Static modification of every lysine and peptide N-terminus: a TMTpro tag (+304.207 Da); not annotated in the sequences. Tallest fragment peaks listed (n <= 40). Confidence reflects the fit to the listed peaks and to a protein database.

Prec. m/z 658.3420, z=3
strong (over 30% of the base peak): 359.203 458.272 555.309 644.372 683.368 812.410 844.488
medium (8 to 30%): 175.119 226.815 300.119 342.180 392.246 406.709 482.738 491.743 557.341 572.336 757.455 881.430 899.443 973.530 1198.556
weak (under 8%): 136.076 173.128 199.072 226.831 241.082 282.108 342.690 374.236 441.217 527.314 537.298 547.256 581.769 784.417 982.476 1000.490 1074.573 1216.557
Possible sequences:
1. SYQESTESISVVPSR (confident)
Chemical formula: C78[13C]7H138N20[15N]2O31
Calculated mass: 1972.0074 Da
Matched intensity: 81%
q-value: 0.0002
Observed mass: 1972.004 Da
Residues whose order the peaks leave open: P13-S14
Ion assignments: 644.372 is y6 | 683.368 is b3 | 555.309 is b2 | 812.410 is b4 | 359.203 is y3 | 844.488 is y8 | 458.272 is y4 | 557.341 is y5 | 392.246 is b1 | 342.180 is y3-NH3 | 757.455 is y7 | 899.443 is b5 | 1198.556 is b8-H2O | 973.530 is y9 | 881.430 is b5-H2O | 175.119 is y1 | 982.476 is b6-H2O | 1000.490 is b6 | 1074.573 is y10 | 537.298 is b2-H2O | 784.417 is a4 | 1216.557 is b8 | 136.076 is Imm-Y | 527.314 is a2

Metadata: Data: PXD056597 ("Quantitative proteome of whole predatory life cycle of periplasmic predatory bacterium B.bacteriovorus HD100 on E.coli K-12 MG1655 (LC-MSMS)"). The sample was sourced from Bdellovibrio bacteriovorus HD100. Recorded for this sample: strain: HD100 and K-12 MG1655; material: cell pellet; genotype: wild type; medium: Ca/HEPES buffer. Digestion was done with trypsin. Mass spectrometer used: Orbitrap Fusion Lumos.